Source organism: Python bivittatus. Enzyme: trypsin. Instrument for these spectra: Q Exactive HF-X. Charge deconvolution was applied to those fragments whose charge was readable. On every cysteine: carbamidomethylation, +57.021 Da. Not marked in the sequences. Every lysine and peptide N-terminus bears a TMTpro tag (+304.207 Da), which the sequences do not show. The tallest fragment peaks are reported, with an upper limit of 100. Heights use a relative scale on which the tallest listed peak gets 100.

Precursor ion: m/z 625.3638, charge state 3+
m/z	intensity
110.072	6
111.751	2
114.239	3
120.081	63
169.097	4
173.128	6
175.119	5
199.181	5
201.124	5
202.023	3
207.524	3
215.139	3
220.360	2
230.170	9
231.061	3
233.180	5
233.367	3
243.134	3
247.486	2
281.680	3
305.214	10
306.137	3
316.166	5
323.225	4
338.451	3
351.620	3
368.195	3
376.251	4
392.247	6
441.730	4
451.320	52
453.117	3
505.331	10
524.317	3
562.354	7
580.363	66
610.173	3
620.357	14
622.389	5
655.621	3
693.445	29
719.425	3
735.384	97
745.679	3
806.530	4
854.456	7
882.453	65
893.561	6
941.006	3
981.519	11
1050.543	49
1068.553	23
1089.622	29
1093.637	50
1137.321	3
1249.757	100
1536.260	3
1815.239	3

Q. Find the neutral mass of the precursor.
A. 1873.070 Da, from (m/z − 1.00728) × 3.

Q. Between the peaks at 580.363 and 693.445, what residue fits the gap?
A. It works out to 113.082, which fits leucine or isoleucine (L/I) (residue mass 113.084).

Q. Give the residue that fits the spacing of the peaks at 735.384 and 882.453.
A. The observed gap, 147.069, agrees with the residue mass of phenylalanine (F), 147.068.

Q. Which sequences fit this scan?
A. {"SIDDFVSLLEK": "99%"}

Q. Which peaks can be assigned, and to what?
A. imm. F (120.081); int. SL-CO (173.128); int. SL (201.124); int. LE-CO (215.139); int. DD (231.061); int. LE (243.134); y2-H2O²⁺ (281.680); cleaved tag (305.214); b1 (392.247); y1 (451.320); b2 (505.331); y2-H2O (562.354); y2 (580.363); b3 (620.357); y3 (693.445); b4 (735.384); y4 (806.530); a5 (854.456); b5 (882.453); y5 (893.561); b6 (981.519); b7-H2O (1050.543); b7 (1068.553)

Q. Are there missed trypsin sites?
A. No, none.

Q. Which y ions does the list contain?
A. y1, y2, y3, y4 and y5.

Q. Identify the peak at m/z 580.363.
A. mz=580.363; ion=y2; description=the last 2 residues (EK), charge 1+

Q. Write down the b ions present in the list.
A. b1, b2, b3, b4, b5, b6 and b7.